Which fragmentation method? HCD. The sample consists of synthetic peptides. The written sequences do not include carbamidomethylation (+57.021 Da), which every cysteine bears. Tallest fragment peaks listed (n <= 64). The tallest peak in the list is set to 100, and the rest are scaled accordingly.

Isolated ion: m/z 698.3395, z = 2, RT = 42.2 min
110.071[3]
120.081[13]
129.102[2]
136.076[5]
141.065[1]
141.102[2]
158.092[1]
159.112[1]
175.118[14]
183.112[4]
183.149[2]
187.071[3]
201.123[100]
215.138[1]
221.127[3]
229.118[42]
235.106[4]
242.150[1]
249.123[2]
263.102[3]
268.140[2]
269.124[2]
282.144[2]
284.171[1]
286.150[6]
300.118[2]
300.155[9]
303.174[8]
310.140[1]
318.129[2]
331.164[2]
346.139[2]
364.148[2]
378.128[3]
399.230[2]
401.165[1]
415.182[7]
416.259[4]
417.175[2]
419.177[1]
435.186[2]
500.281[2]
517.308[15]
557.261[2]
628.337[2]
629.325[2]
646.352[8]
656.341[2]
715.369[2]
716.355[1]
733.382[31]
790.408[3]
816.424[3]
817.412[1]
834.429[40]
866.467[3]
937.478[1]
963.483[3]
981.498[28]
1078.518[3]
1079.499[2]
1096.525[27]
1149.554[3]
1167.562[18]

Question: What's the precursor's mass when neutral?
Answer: From (m/z − 1.00728) × 2 we get 1394.664 Da.

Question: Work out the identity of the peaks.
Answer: [(175.12, "y_1"), (303.17, "y_2"), (416.26, "y_3"), (517.31, "y_4"), (646.35, "y_5"), (733.38, "y_6"), (834.43, "y_7"), (981.50, "y_8"), (1096.53, "y_9"), (1167.56, "y_10"), (229.12, "b_2"), (300.16, "b_3"), (415.18, "b_4"), (158.09, "y_1-17"), (286.15, "y_2-17"), (399.23, "y_3-17"), (500.28, "y_4-17"), (628.34, "y_5-18"), (629.33, "y_5-17"), (715.37, "y_6-18"), (716.36, "y_6-17"), (816.42, "y_7-18"), (963.48, "y_8-18"), (1078.52, "y_9-18"), (1079.50, "y_9-17"), (1149.55, "y_10-18"), (282.14, "b_3-18"), (201.12, "a_2"), (187.07, "int AD"), (215.14, "int TL"), (221.13, "int FT-28"), (235.11, "int DF-28"), (242.15, "int LQ"), (249.12, "int FT"), (263.10, "int DF"), (300.12, "int TSE-18"), (318.13, "int TSE"), (346.14, "int DFT-18"), (364.15, "int DFT"), (419.18, "int TSET"), (435.19, "int ADFT"), (120.08, "imm F")]

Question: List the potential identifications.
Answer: DLADFTSETLQR [99%]

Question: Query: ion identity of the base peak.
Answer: Ion: a_2. m/z: 201.123. Corresponds to the first 2 residues (DL), charge 1+, minus CO.